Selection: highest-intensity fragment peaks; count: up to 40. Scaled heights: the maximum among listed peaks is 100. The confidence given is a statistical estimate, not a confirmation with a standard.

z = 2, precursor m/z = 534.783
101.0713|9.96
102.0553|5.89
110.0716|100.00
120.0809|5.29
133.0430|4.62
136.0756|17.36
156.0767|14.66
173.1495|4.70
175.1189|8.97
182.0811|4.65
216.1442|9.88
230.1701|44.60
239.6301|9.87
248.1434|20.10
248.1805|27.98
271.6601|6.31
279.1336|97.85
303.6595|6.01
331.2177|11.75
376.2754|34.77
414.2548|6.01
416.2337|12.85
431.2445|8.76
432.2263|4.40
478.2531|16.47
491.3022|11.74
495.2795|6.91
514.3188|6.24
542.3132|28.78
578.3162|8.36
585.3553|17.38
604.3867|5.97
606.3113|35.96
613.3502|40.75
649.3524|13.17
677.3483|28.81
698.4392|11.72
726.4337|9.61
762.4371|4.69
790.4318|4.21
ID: [+229.1629]-TM[+15.9949]QALPY
How sure: 99%
Modifications: a TMT 6/10/11-plex tag on the N-terminus and oxidation on M2; Chemical formula: C45[13C]4H78N9[15N]O14S; Share of listed intensity explained: 53%; Cleavages seen: 6 of 6; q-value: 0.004; Neutral mass: 1067.551 Da
Labelled peaks:
y1: 182.0811
y2: 279.1336
b1: 331.2177
b2: 478.2531
b3: 606.3113
b4: 677.3483
b5: 790.4318
b2-CH4SO: 414.2548
b3-CH4SO: 542.3132
b4-CH4SO: 613.3502
b5-CH4SO: 726.4337
a3: 578.3162
a4: 649.3524
a5: 762.4371
imm. Q: 101.0713
imm. Y: 136.0756
cleaved tag: 230.1701

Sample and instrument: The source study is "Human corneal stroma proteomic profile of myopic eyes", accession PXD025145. Taxonomy: Homo sapiens. Conditions of this sample: run type: fraction series; material: corneal stroma tissue (surgical lenticule); clinical group: myopia; tmt channels: low myopia (3 pools) and high myopia (3 pools); fraction: fraction 5. Digest: trypsin. Which instrument and fragmentation? Q Exactive and HCD.